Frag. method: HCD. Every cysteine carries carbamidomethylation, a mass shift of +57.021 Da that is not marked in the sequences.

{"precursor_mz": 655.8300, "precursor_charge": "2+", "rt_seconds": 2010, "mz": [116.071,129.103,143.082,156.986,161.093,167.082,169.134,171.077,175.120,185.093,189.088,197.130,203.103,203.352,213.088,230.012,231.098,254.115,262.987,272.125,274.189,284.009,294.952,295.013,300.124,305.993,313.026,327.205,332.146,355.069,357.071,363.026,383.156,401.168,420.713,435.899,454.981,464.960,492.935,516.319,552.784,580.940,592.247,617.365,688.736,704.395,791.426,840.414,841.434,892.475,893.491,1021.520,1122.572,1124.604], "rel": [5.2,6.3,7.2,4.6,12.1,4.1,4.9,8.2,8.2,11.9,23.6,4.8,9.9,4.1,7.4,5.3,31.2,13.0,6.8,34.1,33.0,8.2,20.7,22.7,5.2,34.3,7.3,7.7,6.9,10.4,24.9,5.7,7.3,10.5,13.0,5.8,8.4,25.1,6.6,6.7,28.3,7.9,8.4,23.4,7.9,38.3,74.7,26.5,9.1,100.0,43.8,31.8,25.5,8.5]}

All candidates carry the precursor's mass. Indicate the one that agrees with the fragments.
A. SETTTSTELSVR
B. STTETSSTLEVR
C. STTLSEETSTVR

Which one? B, STTETSSTLEVR. The b and y ions that match come to 5 for A, 10 for B and 5 for C.

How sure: 99%
Ion assignments: 161.093 -> a_2, 171.077 -> b_2-H2O, 175.120 -> y_1, 185.093 -> int TT-H2O, 189.088 -> b_2, 203.103 -> int TT, 213.088 -> int TE-H2O, 231.098 -> int TE, 272.125 -> b_3-H2O, 274.189 -> y_2, 332.146 -> int TTE, 401.168 -> b_4-H2O, 516.319 -> y_4, 552.784 -> y_10-H2O++, 617.365 -> y_5, 704.395 -> y_6, 791.426 -> y_7, 892.475 -> y_8, 1021.520 -> y_9, 1122.572 -> y_10